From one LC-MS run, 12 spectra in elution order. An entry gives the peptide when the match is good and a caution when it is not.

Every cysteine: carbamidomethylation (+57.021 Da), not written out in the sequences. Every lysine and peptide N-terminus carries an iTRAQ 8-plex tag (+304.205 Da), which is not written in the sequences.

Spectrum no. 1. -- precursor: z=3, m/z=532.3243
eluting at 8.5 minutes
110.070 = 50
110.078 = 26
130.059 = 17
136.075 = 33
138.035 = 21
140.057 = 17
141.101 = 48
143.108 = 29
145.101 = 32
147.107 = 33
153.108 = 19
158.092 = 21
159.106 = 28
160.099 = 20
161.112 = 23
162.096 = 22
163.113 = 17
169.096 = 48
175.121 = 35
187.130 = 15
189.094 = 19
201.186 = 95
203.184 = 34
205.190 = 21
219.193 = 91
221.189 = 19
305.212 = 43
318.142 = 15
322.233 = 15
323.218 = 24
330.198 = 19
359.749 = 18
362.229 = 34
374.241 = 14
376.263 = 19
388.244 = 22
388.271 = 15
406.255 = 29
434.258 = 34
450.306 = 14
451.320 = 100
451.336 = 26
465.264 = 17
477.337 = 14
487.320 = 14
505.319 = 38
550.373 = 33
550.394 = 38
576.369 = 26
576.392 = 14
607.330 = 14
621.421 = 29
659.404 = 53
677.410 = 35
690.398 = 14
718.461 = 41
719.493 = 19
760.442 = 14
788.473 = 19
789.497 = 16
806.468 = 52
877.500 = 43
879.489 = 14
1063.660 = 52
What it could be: {"TVATEAPAVK": "99%"}
Identified fragments:
ion	m/z
y(1)	451.320
y(2)	550.394
y(3)	621.421
y(4)^2	359.749
b(1)	406.255
b(2)	505.319
b(3)	576.369
b(4)	677.410
b(5)	806.468
b(6)	877.500
b(2)-H2O	487.320
b(4)-H2O	659.404
a(2)	477.337
tag ion	305.212

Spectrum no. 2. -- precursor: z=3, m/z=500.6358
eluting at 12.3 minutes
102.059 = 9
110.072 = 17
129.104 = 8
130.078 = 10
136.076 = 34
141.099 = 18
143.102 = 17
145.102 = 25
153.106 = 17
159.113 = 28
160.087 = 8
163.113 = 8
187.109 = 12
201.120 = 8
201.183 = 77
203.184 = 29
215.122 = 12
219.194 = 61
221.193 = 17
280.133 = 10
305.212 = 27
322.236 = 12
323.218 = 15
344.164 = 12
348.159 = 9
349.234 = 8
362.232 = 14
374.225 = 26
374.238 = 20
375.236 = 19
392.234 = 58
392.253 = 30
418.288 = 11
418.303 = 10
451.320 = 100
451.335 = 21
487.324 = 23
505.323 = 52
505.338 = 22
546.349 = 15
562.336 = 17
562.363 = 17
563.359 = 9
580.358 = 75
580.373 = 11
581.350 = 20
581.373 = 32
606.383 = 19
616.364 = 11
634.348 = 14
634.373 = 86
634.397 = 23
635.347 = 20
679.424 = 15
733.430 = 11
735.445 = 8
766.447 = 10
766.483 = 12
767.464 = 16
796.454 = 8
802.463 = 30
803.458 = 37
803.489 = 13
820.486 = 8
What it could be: {"SIEVSVEK isolated at M+1": "99%"}
Identified fragments:
ion	m/z
y(1)	451.320
y(2)	580.358
y(3)	679.424
y(4)	766.447
b(1)	392.234
b(2)	505.323
b(3)	634.373
b(4)	733.430
b(5)	820.486
y(2)-H2O	562.336
b(2)-H2O	487.324
b(3)-H2O	616.364
b(5)-H2O	802.463
a(3)	606.383
tag ion	305.212

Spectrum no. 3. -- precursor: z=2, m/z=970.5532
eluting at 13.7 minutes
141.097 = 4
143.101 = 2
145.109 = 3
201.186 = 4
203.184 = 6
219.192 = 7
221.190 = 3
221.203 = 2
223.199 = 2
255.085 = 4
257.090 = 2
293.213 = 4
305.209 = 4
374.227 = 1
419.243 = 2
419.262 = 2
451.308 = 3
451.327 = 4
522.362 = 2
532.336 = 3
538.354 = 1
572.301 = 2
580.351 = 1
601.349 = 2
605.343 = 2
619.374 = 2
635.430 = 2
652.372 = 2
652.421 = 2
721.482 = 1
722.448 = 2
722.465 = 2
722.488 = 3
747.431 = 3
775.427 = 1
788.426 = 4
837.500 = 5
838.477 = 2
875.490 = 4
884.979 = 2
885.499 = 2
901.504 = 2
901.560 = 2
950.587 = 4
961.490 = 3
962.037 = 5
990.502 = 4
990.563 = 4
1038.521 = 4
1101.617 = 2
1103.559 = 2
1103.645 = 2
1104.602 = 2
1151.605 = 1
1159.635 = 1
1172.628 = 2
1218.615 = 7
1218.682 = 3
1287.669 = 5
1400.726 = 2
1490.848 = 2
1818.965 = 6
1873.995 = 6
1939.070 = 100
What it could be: {"NLSQQN[Deamidated]LN[Deamidated]SLAK": "99%"}
Identified fragments:
ion	m/z
y(1)	451.327
y(2)	522.362
y(3)	635.430
y(4)	722.465
y(5)	837.500
y(6)	950.587
b(1)	419.262
b(2)	532.336
b(3)	619.374
b(4)	747.431
b(5)	875.490
b(6)	990.502
b(8)	1218.615
y(9)-H2O^2	652.372
b(9)-H2O	1287.669
b(10)-H2O	1400.726
precursor-NH3^2	962.037

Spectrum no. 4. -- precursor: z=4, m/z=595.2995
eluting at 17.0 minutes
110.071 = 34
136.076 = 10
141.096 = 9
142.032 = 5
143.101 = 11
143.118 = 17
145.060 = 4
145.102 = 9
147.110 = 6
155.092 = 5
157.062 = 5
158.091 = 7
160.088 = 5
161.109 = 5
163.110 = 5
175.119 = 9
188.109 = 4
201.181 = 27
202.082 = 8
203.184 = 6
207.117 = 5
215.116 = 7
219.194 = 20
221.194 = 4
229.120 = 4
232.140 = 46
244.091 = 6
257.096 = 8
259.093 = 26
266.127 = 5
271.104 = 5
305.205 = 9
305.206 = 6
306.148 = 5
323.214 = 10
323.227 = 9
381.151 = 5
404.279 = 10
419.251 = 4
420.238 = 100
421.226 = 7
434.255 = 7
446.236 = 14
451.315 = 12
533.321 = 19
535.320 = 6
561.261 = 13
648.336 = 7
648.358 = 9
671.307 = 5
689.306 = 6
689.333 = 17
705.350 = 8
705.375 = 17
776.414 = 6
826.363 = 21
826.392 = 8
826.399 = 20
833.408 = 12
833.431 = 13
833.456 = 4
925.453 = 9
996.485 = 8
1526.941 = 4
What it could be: {"DIN[Deamidated]GAGINSSFAVHQDVDGR isolated at M+1": "85%"}
Identified fragments:
ion	m/z
y(1)	175.119
y(2)	232.140
y(4)	446.236
y(5)	561.261
y(6)	689.333
y(7)	826.392
y(8)	925.453
y(9)	996.485
b(1)	420.238
b(2)	533.321
b(3)	648.358
b(4)	705.375
b(5)	776.414
b(6)	833.431
y(1)-NH3	158.091
y(2)-NH3	215.116
y(6)-H2O	671.307
internal NS	202.082
internal IN[Deamidated]	229.120
internal QD	244.091
internal HQ	266.127
internal SFA	306.148
internal HQD	381.151
immonium H	110.071

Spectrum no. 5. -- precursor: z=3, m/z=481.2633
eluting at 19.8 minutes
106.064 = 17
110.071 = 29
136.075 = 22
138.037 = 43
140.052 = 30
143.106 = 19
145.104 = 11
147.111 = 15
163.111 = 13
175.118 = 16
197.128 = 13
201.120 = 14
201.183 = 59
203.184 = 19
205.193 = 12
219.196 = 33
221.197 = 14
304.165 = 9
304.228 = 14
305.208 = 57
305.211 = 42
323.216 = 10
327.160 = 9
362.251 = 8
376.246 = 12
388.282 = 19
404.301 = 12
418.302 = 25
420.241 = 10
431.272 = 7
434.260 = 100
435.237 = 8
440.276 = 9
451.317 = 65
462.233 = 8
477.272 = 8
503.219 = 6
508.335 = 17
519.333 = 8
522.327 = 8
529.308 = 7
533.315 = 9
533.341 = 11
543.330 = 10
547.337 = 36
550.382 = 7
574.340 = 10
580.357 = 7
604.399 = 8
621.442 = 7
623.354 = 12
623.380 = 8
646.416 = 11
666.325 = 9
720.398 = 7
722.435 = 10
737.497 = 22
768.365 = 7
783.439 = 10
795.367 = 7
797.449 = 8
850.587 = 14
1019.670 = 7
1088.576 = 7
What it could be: {"EIVEGFASER isolated at M+1": "99%"}
Identified fragments:
ion	m/z
y(1)	175.118
y(2)	304.165
y(4)	462.233
y(6)	666.325
y(7)	795.367
b(1)	434.260
b(2)	547.337
b(3)	646.416

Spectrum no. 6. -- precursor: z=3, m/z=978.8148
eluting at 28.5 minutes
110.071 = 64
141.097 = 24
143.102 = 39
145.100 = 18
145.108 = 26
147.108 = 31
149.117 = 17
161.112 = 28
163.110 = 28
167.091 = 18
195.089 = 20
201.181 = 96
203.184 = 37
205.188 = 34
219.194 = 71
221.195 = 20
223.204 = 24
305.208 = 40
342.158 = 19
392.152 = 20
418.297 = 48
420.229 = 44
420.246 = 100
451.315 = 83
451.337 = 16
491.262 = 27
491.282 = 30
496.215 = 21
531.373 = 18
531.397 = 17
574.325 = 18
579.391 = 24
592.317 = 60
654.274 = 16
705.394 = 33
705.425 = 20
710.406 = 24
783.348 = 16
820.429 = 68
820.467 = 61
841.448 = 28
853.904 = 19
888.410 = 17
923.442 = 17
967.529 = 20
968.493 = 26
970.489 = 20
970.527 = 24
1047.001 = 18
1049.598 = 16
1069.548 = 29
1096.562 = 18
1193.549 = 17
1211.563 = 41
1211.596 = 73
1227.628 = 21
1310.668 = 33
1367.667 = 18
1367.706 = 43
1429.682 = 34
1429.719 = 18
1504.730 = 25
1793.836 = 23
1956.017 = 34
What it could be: {"DATIDFEDVGHSDSAVEMMQK isolated at M+1": "99%"}
Identified fragments:
ion	m/z
y(1)	451.315
y(3)	710.406
y(4)	841.448
y(5)	970.489
y(6)	1069.548
y(8)	1227.628
y(10)	1429.682
b(1)	420.246
b(2)	491.282
b(3)	592.317
b(4)	705.394
b(5)	820.429
b(7)	1096.562
b(8)	1211.563
b(9)	1310.668
b(10)	1367.667
b(11)	1504.730
b(13)^2	853.904
b(14)	1793.836
b(17)^2	1047.001
b(3)-H2O	574.325
b(8)-H2O	1193.549
b(14)-H2O^2	888.410
immonium H	110.071
tag ion	305.208

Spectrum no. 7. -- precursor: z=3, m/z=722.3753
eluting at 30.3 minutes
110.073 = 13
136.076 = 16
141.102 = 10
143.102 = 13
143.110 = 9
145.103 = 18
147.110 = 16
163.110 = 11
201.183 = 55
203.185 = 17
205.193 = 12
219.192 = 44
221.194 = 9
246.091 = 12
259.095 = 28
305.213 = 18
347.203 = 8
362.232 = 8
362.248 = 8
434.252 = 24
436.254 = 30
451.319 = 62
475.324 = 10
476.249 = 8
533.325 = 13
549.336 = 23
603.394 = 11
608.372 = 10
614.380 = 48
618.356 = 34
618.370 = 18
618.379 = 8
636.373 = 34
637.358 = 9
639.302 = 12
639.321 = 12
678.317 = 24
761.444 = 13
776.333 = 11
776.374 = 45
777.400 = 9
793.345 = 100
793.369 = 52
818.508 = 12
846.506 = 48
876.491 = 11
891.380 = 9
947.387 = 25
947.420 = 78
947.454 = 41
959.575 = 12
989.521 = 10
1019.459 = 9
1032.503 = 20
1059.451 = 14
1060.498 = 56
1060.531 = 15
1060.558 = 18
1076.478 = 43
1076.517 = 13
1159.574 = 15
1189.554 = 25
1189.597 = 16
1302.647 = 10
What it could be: {"EEDDPGLVMNFYK": "99%"}
Identified fragments:
ion	m/z
y(1)	451.319
y(2)	614.380
y(3)	761.444
b(1)	434.252
b(3)	678.317
b(4)	793.345
b(6)	947.420
b(7)	1060.498
b(8)	1159.574
a(7)	1032.503
immonium Y	136.076
tag ion	305.213

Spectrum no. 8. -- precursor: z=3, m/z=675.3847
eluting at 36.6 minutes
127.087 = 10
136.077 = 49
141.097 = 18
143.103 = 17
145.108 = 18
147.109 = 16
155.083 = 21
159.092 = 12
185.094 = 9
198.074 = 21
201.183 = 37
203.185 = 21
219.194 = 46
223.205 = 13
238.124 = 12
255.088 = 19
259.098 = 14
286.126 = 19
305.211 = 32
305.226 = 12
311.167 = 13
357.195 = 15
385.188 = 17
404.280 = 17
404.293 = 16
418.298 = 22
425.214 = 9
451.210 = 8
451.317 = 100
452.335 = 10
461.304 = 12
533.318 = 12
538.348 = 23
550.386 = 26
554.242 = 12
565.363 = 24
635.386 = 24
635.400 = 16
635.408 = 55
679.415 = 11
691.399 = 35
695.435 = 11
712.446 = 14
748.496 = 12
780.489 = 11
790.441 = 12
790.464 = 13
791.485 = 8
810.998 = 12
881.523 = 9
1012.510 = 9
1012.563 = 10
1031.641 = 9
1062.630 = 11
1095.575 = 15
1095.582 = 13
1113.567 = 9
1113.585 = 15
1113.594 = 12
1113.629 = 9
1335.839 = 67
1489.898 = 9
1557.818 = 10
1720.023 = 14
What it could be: {"IFFANN[Deamidated]TYLPSK": "55%", "IFFAN[Deamidated]NTYLPSK": "40%"}
The peaks do not settle the modification site.
Identified fragments (top candidate):
ion	m/z
y(1)	451.317
y(2)	538.348
y(3)	635.400
b(1)	418.298
b(2)	565.363
b(7)	1113.585
b(7)-H2O	1095.575
precursor^2	1012.563
immonium Y	136.077
tag ion	305.211

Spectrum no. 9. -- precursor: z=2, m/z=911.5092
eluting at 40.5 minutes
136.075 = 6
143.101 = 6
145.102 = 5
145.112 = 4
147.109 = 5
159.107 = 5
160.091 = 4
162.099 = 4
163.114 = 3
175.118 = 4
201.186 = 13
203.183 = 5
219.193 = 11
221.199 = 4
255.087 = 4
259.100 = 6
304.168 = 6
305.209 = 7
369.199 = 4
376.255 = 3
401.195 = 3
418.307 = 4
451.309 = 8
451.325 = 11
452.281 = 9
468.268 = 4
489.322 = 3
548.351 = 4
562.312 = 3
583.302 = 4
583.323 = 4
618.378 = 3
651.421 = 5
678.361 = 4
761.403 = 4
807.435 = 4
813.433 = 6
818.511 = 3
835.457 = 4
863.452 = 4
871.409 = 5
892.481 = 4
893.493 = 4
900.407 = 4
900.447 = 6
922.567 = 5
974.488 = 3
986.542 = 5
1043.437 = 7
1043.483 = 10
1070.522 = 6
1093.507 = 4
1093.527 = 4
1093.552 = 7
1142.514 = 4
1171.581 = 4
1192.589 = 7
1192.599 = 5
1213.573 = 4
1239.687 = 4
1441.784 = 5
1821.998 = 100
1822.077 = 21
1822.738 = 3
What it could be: {"FMAMN[Deamidated]GLTSLK": "35%"}
Identified fragments:
ion	m/z
y(1)	451.325
y(9)	1239.687
b(1)	452.281
b(2)	583.323
b(7)	1070.522
b(8)	1171.581
precursor	1821.998

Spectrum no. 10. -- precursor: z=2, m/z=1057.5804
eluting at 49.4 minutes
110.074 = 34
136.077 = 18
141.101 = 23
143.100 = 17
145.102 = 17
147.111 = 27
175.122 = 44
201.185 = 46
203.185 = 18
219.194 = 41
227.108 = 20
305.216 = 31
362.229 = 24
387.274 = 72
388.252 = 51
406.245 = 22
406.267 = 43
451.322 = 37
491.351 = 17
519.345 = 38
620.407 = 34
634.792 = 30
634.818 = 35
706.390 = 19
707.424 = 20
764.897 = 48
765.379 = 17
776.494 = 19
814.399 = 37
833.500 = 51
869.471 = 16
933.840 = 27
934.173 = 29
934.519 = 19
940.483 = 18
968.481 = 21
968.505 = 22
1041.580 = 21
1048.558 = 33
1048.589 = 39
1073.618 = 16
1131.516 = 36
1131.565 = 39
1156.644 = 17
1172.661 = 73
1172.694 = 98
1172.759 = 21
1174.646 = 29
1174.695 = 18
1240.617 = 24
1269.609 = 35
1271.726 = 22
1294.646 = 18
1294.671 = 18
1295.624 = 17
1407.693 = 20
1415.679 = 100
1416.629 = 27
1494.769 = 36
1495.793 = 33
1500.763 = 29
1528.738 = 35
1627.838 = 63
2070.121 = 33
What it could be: {"TLTSLN[Ammonia-loss]GVTAYGFDLVR": "70%"}
Identified fragments:
ion	m/z
y(1)	175.122
y(3)	387.274
y(6)	706.390
y(8)	940.483
y(12)	1294.646
y(14)	1494.769
b(1)	406.267
b(2)	519.345
b(4)	707.424
b(8)	1073.618
b(9)	1174.646
b(9)-H2O	1156.644
a(2)	491.351
precursor-H2O^2	1048.558
immonium Y	136.077
tag ion	305.216

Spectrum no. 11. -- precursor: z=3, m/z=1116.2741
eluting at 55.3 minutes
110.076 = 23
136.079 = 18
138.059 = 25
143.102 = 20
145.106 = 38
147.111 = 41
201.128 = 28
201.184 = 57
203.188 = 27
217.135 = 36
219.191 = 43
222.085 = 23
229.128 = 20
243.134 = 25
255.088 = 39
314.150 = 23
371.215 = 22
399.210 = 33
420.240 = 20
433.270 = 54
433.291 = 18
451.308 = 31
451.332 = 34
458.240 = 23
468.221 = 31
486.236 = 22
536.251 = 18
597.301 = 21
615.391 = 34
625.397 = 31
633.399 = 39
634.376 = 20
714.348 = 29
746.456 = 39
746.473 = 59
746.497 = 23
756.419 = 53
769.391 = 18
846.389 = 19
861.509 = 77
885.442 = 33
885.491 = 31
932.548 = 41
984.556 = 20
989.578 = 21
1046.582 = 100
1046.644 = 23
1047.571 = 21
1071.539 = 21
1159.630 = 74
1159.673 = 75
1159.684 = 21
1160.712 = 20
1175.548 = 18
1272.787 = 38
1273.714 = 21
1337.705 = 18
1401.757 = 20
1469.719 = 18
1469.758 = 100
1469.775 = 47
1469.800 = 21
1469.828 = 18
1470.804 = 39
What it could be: {"QSLIN[Deamidated]AGGIIEQSFLPGPFSVEMSSK isolated at M+1": "75%"}
Identified fragments:
ion	m/z
y(4)	756.419
y(11)	1469.758
b(1)	433.270
b(3)	633.399
b(4)	746.473
b(5)	861.509
b(6)	932.548
b(8)	1046.582
b(9)	1159.673
internal PGPFS	486.236

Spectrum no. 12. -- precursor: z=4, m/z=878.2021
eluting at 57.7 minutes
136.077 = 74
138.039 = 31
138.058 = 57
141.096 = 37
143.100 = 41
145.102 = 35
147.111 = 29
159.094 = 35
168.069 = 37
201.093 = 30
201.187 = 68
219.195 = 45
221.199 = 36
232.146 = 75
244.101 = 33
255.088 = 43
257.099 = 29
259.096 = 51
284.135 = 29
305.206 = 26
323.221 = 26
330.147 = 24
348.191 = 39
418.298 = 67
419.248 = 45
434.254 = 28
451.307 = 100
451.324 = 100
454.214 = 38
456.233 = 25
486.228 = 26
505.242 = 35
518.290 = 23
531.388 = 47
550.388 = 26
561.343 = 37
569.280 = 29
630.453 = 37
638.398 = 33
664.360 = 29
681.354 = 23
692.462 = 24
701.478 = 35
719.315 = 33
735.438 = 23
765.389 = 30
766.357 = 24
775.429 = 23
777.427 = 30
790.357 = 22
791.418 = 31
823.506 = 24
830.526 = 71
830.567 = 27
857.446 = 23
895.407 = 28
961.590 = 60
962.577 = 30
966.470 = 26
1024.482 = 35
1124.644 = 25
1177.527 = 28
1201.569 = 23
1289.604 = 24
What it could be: {"LLVAEMYVQGWDYPLHLGVTEAGEGEDGR isolated at M+1": "85%"}
Identified fragments:
ion	m/z
y(2)	232.146
y(13)	1289.604
b(1)	418.298
b(2)	531.388
b(3)	630.453
b(4)	701.478
b(5)	830.526
b(6)	961.590
b(7)	1124.644
y(3)-NH3	330.147
immonium Y	136.077
immonium W	159.094

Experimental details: Sample source (organism): Arachis hypogaea. Conditions of this sample: run type: fraction series; material: shell; extract: high-pH reversed-phase peptide fraction; itraq channels: mixed treatment conditions. Protease used: trypsin. Measurements were performed with TripleTOF 5600 as the instrument.